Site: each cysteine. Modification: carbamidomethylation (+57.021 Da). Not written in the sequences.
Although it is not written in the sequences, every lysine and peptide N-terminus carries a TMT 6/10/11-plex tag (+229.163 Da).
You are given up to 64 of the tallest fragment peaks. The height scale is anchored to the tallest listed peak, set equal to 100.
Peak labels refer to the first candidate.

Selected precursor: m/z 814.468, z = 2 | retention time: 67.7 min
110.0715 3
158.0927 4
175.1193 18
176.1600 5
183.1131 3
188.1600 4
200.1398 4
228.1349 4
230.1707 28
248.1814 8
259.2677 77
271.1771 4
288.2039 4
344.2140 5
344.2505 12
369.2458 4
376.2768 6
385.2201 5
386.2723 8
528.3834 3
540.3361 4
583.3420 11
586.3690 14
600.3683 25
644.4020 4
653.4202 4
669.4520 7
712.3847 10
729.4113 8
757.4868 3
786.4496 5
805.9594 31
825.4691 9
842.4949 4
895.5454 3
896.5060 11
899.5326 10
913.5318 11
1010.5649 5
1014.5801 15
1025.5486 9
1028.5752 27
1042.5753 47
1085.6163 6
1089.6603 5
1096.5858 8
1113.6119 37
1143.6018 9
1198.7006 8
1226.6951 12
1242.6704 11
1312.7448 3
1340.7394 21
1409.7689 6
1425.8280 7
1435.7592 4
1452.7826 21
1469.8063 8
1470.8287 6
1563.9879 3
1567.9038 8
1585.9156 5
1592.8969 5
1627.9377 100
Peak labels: 175.12 = y1 +R, 288.20 = y2 +L, 586.37 = y5 +ALN, 786.45 = y7 +AE, 899.53 = y8 +L, 1028.58 = y9 +E, 1143.60 = y10 +D, 1242.67 = y11 +V, 386.27 = b1 +R, 600.37 = b3 +VD, 729.41 = b4 +E, 842.49 = b5 +L, 913.53 = b6 +A, 1042.58 = b7 +E, 1113.61 = b8 +A, 1226.70 = b9 +L, 1340.74 = b10 +N, 158.09 = y1-NH3, 271.18 = y2-NH3, 385.22 = y3-NH3, 1010.56 = y9-H2O, 583.34 = b3-NH3, 712.38 = b4-NH3, 825.47 = b5-NH3, 896.51 = b6-NH3, 1025.55 = b7-NH3, 1096.59 = b8-NH3, 1014.58 = a7, 1085.62 = a8, 1198.70 = a9, 1312.74 = a10, 805.96 = precursor-NH3(2+), 1627.94 = precursor, 200.14 = int. LN-CO, 228.13 = int. LN, 230.17 = tag ion
Candidates:
1. RVDELAEALNLR, firm, 99%
Elemental formula: C67[13C]4H123N20[15N]O22
Matched intensity: 70%
Neutral mass: 1626.921 Da
Order not fixed by the main ion series: none

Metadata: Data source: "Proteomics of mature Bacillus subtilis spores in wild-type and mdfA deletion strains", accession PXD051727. The origin of the sample is Bacillus subtilis PY79. Recorded for this sample: strain: PY79; material: mature spores; extract: high pH reversed-phase peptide fraction; fraction: 5. Protein cleavage by trypsin. Instrument | Orbitrap Fusion.